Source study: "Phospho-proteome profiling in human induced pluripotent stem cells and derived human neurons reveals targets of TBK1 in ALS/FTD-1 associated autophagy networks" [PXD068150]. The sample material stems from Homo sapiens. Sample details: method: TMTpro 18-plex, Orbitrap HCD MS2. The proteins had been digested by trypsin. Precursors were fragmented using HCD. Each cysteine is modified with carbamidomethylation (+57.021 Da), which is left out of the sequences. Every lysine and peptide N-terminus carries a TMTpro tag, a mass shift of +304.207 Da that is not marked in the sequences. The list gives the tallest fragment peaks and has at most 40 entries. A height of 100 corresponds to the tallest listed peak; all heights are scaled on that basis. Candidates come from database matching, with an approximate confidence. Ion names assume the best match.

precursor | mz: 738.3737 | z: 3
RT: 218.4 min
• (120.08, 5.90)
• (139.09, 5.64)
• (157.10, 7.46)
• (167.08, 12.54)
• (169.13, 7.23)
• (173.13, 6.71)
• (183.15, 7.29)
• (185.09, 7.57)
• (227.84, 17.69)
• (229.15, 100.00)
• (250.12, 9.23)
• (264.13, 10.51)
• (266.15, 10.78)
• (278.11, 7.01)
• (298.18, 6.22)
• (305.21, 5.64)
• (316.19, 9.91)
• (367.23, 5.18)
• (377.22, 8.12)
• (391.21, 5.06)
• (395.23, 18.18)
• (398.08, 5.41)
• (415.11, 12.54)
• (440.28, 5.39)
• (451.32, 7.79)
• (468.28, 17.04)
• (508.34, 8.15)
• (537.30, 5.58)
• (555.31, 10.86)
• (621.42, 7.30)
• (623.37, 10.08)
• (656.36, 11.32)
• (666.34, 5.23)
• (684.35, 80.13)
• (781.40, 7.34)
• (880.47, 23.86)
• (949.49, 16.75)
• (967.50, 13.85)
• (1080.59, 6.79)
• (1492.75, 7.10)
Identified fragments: y_2 229.15; b_3 684.35; b_5 880.47; int(PPLS) 395.23; b_1 468.28; b_6-H2O 949.49; b_6 967.50; int(SP-H2O) 167.08; a_3 656.36; b_2 555.31; y_6 623.37; y_3 316.19; int(SP) 185.09; int(SP-CO) 157.10; b_4 781.40; b_12-H3PO4 1492.75; b_7 1080.59; y_3-H2O 298.18; cleaved tag 305.21; b_2-H2O 537.30; a_1 440.28; b_3-H2O 666.34
Shortlist:
1. YSEPVSLGSAQS[+79.9663]PPLSPL | 0.80
2. YSEPVSLGS[+79.9663]AQSPPLSPL | 0.20
The fragments leave the site open.
Protein match: FH2 domain-containing protein 1 (FHDC1, Q9C0D6) | Position in protein: 649-666 | Measured neutral mass: 2212.099 Da